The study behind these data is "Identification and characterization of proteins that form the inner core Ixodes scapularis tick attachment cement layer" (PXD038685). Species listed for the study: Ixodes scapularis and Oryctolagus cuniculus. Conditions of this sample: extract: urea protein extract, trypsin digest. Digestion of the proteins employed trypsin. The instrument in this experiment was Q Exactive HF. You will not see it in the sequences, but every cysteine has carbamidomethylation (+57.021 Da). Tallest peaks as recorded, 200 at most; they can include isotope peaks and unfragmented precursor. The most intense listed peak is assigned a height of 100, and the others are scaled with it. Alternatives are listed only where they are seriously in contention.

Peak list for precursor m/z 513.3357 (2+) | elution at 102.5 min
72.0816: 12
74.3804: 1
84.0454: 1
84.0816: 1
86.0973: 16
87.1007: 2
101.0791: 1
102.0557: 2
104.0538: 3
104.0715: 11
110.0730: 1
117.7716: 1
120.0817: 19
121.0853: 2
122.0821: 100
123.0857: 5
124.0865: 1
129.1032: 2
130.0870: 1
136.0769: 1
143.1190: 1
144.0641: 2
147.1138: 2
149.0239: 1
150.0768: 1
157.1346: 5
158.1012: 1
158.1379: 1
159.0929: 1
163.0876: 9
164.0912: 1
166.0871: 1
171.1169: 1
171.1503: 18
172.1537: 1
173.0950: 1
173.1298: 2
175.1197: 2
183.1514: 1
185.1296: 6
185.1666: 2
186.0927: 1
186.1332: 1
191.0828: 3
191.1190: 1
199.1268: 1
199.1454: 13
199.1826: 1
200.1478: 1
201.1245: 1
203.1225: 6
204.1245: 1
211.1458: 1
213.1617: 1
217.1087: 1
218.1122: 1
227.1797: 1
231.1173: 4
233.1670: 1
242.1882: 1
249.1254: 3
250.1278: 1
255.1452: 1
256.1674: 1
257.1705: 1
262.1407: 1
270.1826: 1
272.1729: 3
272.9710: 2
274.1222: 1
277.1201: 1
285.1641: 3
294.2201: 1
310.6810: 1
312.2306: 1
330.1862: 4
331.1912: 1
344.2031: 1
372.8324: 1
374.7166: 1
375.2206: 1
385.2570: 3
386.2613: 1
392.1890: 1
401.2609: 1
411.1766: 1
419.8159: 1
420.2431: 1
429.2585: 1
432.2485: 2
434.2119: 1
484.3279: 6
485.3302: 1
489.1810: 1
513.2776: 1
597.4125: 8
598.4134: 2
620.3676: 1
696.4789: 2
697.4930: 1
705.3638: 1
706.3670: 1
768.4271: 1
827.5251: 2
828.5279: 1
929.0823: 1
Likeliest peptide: VVMVLVLPR
How sure: 0.99
Calculated monoisotopic mass: 1024.6467 Da
Matched intensity: 31%
Bonds covered: 7 of 8
Protein: Serine protease inhibitor, putative (IscW_ISCW005088, B7PH24)
Order not fixed by the main ion series: none
Peak identities: 175.1197 is y1, 272.1729 is y2, 385.2570 is y3, 484.3279 is y4, 597.4125 is y5, 696.4789 is y6, 827.5251 is y7, 199.1454 is b2, 330.1862 is b3, 429.2585 is b4, 255.1452 is y2-NH3, 171.1503 is a2, 401.2609 is a4, 312.2306 is int. VLV, 344.2031 is int. MVL, 72.0816 is imm V, 86.0973 is imm L/I, 104.0538 is imm M, 87.1007 is imm L/I isotope, 172.1537 is a2 isotope, 200.1478 is b2 isotope, 331.1912 is b3 isotope, 386.2613 is y3 isotope, 485.3302 is y4 isotope, 598.4134 is y5 isotope, 828.5279 is y7 isotope